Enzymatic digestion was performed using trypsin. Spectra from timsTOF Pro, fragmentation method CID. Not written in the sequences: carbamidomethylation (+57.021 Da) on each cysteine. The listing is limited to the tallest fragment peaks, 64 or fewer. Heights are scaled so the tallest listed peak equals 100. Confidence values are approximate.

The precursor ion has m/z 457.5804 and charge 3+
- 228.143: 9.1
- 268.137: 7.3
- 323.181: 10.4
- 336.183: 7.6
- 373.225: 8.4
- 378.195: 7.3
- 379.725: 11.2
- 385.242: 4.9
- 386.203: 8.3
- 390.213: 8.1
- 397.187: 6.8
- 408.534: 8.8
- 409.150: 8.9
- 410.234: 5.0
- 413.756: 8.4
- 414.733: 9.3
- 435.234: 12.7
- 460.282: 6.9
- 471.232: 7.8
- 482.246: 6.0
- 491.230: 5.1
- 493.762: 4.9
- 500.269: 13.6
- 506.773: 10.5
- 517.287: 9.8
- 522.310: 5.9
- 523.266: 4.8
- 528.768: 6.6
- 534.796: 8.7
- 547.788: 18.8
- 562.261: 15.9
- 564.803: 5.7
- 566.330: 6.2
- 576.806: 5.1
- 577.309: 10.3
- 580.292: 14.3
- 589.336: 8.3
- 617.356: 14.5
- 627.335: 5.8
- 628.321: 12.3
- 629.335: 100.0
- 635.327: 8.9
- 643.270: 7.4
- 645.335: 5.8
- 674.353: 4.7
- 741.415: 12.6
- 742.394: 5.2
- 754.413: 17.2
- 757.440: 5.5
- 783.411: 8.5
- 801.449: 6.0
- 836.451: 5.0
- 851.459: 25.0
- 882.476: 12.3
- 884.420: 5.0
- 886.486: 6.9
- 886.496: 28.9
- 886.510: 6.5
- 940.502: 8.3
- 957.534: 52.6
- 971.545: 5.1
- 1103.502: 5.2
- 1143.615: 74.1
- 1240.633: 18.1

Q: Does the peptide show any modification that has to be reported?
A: No modification to report.

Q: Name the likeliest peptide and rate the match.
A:
1. LNWAQLGAGERR, confident

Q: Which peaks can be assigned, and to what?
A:
- 629.335: y11++
- 1143.615: y10
- 957.534: y9
- 1240.633: y11-NH3
- 500.269: y4-NH3
- 435.234: y8-NH3++
- 741.415: y7-NH3
- 628.321: y6-NH3
- 379.725: y7++
- 323.181: y6++
- 517.287: y4
- 783.411: b7
- 940.502: y9-NH3
- 886.486: y8
- 397.187: b3-NH3
- 627.335: y6-H2O
- 645.335: y6
- 836.451: b8-H2O

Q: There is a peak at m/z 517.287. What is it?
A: The peak at m/z 517.287 comes from y4, that is, the last 4 residues (GERR), charge 1+.

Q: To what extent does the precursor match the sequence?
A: From the calculated m/z, 457.5811, an error of -1.5 ppm follows.

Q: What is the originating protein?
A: Polyadenylate-binding protein RBP45C (RBP45C, Q93W34), residues 155 to 166; number of other genes with the same peptide: 3.